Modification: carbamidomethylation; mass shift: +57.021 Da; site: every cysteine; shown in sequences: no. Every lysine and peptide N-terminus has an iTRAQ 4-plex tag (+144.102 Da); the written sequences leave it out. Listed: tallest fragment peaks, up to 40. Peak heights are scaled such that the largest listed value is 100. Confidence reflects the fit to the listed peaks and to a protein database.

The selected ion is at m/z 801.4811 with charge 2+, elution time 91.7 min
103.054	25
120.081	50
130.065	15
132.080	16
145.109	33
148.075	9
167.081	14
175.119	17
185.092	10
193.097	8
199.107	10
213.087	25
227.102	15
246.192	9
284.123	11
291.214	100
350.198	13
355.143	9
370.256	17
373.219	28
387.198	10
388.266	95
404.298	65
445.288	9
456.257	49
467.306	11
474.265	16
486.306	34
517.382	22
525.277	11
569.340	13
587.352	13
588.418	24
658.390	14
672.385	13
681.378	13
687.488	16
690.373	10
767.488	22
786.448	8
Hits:
#1 LDTLAQEVALLK (0.90)
Modifications: only the fixed ones; Chemical formula: C67[13C]6H128N16[15N]2O21; Mass error: -10.4 ppm; From protein: Tetranectin (CLEC3B, P05452); Taxon: Homo sapiens; Precursor neutral mass: 1600.948 Da; Order taken from the database: L1-D2
Assigned peaks:
103.054	25 <?>
120.081	50 <?>
130.065	15 <?>
132.080	16 <?>
145.109	33 <cleaved tag>
148.075	9 <?>
167.081	14 <?>
175.119	17 <?>
185.092	10 <?>
193.097	8 <?>
199.107	10 <?>
213.087	25 <?>
227.102	15 <?>
246.192	9 <?>
284.123	11 <?>
291.214	100 <y1+>
350.198	13 <?>
355.143	9 <?>
370.256	17 <?>
373.219	28 <b2+>
387.198	10 <?>
388.266	95 <?>
404.298	65 <y2+>
445.288	9 <?>
456.257	49 <b3-H2O+>
467.306	11 <?>
474.265	16 <b3+>
486.306	34 <?>
517.382	22 <y3+>
525.277	11 <?>
569.340	13 <b4-H2O+>
587.352	13 <b4+>
588.418	24 <y4+>
658.390	14 <b5+>
672.385	13 <?>
681.378	13 <?>
687.488	16 <y5+>
690.373	10 <?>
767.488	22 <?>
786.448	8 <b6+>

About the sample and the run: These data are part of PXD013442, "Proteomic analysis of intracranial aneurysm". Sample organism: Homo sapiens. Digested with trypsin. Spectra were acquired by HCD fragmentation; the instrument was LTQ Orbitrap.